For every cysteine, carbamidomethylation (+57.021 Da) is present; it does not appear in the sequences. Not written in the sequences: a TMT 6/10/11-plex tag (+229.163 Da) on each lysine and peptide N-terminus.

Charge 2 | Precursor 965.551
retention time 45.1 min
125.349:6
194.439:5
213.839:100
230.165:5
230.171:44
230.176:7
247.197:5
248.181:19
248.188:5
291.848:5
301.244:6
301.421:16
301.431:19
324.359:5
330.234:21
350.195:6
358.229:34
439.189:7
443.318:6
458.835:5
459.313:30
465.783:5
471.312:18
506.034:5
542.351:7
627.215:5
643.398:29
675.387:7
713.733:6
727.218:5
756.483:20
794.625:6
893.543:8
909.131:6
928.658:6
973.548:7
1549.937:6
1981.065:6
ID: QIATLHAQVTDM[Oxidation]K
P(correct): 0.98
PTMs: oxidation on M12; Elemental formula: C78[13C]8H146N20[15N]2O25S; Calculated mass: 1929.0759 Da; Share of listed intensity explained: 45%; Cleavages seen: 6 of 12; Measured neutral mass: 1929.087 Da; Residues the ladder does not order: A7-K13
Fragment ions: 358.229 = b1+; 471.312 = b2+; 542.351 = b3+; 643.398 = b4+; 756.483 = b5+; 893.543 = b6+; 459.313 = y2-CH4SO+; 675.387 = y4-CH4SO+; 973.548 = y7-CH4SO+; 330.234 = a1+; 443.318 = a2+; 230.171 = tag ion

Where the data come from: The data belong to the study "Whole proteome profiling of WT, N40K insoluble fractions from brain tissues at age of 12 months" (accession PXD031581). The biological material was derived from Mus musculus. Sample details: run type: fraction series; material: hippocampus; time: 12 months of age; extract: RIPA-insoluble fraction (8 M urea, 2% SDS); tmt mix: wild type and N40K transgenic; fraction: 15. The protease here was trypsin. MS2 spectra: HCD, acquired on Q Exactive HF.